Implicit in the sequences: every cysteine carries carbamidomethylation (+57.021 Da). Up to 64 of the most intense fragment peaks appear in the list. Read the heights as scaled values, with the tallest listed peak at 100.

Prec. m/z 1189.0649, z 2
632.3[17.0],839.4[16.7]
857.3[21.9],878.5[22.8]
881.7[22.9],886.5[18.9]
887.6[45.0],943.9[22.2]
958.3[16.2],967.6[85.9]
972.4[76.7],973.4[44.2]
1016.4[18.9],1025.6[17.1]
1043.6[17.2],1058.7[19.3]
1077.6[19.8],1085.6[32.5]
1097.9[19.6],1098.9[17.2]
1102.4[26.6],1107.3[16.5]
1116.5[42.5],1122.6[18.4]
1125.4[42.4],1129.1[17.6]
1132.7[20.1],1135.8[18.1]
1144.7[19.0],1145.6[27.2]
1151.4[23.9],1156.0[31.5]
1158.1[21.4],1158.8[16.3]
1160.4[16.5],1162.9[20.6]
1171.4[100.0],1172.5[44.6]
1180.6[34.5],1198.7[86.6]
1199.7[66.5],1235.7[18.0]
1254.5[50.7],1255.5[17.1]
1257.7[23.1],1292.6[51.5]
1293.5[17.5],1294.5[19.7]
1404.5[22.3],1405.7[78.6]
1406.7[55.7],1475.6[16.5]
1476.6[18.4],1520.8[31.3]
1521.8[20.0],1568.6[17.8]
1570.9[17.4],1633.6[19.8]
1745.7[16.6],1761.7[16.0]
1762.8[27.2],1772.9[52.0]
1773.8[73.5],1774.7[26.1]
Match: GAAEDGDKLDIGNTEMKLEENK - very high
Modified residues: none | Calculated monoisotopic mass: 2376.1115 Da | Share of listed intensity explained: 31% | Bonds covered: 7 of 21 | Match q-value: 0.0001 | Precursor neutral mass: 2376.115 Da | Order not shown by the fragments: G1-D5, G6-D7, K8-L9, N13-K17, L18-K22
Ions assigned:
632.3: y(5)
839.4: b(9)-H2O
857.3: b(9)
881.7: y(15)²⁺
967.6: y(17)²⁺
972.4: b(10)
973.4: b(10) M+1
1085.6: b(11)
1235.7: y(10)
1292.6: y(11)
1293.5: y(11) M+1
1405.7: y(12)
1406.7: y(12) M+1
1520.8: y(13)
1521.8: y(13) M+1
1745.7: b(17)

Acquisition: The biological material was derived from Mus musculus. Experimental condition: material: pulmonary artery smooth muscle cells; treatment: hypoxia. Protease: trypsin. Mass spectrometer: Orbitrap Fusion ETD. Expect fragment mass errors of up to 0.5 m/z.